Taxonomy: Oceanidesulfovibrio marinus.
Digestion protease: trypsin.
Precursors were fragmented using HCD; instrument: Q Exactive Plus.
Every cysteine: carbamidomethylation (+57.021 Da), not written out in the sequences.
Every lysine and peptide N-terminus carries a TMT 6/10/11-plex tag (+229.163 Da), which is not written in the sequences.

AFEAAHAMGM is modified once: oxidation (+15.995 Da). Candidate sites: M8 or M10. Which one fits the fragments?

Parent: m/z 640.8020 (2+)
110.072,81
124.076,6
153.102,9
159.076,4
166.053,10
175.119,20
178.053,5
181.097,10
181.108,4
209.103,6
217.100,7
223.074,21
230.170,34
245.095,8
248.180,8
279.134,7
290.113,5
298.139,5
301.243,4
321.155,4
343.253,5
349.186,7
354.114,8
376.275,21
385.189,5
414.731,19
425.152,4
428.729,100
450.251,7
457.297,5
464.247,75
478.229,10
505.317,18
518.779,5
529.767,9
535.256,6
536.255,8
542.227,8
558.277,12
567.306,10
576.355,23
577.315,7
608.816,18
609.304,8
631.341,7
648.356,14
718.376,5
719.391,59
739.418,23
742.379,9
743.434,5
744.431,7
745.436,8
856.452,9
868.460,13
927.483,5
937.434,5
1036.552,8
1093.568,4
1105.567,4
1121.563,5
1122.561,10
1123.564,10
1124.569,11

y1 at 166.053, y2 at 223.074 and b9(2+) at 558.277 will fit M10 but will not fit M8. The site of modification is M10; the peptide is AFEAAHAMGM(+15.99).

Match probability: 99%
Peak labels:
110.072,immonium H
159.076,y2-CH4SO
166.053,y1
181.108,int(AH-CO)
209.103,int(AH)
223.074,y2
230.170,whole tag
354.114,y3
425.152,y4
428.729,b6(2+)
464.247,b7(2+)
529.767,b8(2+)
558.277,b9(2+)
577.315,b3
648.356,b4
719.391,b5
856.452,b6
927.483,b7